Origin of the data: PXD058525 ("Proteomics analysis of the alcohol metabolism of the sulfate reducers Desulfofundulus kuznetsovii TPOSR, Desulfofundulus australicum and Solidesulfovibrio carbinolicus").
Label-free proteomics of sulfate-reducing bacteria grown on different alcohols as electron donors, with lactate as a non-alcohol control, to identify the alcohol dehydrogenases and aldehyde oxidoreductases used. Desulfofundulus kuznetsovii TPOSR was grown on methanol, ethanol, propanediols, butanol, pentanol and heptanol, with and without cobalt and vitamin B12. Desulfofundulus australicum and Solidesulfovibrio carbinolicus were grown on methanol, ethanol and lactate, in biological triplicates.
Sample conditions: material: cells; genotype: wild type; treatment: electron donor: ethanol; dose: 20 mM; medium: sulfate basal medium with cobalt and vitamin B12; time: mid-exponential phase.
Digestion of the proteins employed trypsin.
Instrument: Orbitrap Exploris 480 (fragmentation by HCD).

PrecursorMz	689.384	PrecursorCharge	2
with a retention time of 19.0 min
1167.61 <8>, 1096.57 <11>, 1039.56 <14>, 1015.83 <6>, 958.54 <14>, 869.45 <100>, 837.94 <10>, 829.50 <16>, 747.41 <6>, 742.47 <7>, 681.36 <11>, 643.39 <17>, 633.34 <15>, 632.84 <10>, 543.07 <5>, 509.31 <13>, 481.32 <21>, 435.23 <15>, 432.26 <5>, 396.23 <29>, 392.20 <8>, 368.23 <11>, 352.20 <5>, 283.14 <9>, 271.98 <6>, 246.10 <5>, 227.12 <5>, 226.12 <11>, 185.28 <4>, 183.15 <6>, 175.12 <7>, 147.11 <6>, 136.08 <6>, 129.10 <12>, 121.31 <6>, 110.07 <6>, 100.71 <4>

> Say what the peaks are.
175.12  y1
183.15  a2
226.12  internal-PQ
283.14  internal-PQG
368.23  a4
396.23  b4
432.26  y4
435.23  y8 2+
481.32  a5
509.31  b5
632.84  y12 2+
633.34  y12 2+ 13C
869.45  y8
1039.56  y10
1167.61  y11

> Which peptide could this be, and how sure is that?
{"LPQGLPPQDVSAR": "99%"}

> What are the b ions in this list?
b4 and b5.

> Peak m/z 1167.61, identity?
m/z 1167.61 is labelled y11, which refers to the last 11 residues (QGLPPQDVSAR), charge 1+.

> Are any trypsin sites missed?
No site was missed.

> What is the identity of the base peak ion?
Peak m/z 869.45 -> y8: the last 8 residues (PPQDVSAR), charge 1+.